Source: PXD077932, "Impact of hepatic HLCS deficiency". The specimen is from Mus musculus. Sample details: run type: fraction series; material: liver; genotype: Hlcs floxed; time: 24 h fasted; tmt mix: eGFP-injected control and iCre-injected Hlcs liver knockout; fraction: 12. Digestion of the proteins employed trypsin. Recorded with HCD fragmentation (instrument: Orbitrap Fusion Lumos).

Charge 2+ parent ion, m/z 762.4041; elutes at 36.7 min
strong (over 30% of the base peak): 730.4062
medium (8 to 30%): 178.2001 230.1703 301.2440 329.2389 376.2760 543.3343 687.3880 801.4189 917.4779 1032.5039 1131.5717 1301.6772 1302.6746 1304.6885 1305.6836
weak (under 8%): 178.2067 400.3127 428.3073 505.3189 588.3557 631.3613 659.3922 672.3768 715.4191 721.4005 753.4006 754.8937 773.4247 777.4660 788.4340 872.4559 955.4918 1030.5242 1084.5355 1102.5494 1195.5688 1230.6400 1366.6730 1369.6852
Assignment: [+229.1629]-VVDEEAM[+15.9949]EK[+229.1629], probability 99%
Elemental formula: C59[13C]8H112N12[15N]2O23S
Calculated mass: 1522.7955 Da
Intensity explained: 72%
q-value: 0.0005
What each peak is:
ion	m/z
cleaved tag	230.1703
a1	301.2440
b1	329.2389
y1	376.2760
a2	400.3127
b2	428.3073
y2	505.3189
b3	543.3343
y3-64	588.3557
y4-64	659.3922
b4	672.3768
p-64^2	730.4062
p-18^2	753.4006
a5	773.4247
y5-64	788.4340
b5	801.4189
b6	872.4559
y6-64	917.4779
b7-64	955.4918
y7-64	1032.5039
b8-64	1084.5355
y8-64	1131.5717
y8	1195.5688